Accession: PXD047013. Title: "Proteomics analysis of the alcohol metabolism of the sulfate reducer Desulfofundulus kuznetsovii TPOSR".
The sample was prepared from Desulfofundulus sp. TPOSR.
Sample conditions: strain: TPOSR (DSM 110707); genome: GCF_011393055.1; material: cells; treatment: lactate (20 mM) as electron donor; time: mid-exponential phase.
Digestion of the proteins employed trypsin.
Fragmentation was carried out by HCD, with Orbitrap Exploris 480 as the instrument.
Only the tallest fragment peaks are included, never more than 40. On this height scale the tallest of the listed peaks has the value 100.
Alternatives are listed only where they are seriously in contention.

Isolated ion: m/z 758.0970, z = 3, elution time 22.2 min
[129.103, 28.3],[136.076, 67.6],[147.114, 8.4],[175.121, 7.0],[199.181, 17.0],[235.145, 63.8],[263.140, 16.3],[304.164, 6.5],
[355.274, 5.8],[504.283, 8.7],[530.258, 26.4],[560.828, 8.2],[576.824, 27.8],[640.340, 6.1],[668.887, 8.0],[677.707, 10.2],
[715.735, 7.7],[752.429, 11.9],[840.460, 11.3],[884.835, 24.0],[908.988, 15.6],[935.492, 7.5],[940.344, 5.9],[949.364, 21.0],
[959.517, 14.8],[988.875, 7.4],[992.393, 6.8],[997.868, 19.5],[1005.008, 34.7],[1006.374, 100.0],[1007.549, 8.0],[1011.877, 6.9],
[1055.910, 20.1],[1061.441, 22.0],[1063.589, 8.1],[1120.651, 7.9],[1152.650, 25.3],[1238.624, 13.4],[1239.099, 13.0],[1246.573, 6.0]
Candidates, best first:
#1 KLITHEVDALPVVRPVEGGDK: 90%
PTMs: none
Matched intensity: 28%
Bonds covered: 8 of 20
From protein: CBS domain-containing protein (SAMN02745219_00019, A0A1M6A5Q1)
Observed mass: 2271.269 Da
Residues the ladder does not order: K1-L2, E6-D8, P11-D20
Ion assignments:
mz,ion
129.103,y1-18
576.824,y11^2
1152.650,y11
908.988,y17^2
959.517,y18^2
752.429,parent-17^3
840.460,y16^2
677.707,y19^3
504.283,b9^2
147.114,y1
560.828,b10^2
1063.589,b20^2
1007.549,b9
668.887,y13^2
1120.651,b10
355.274,b3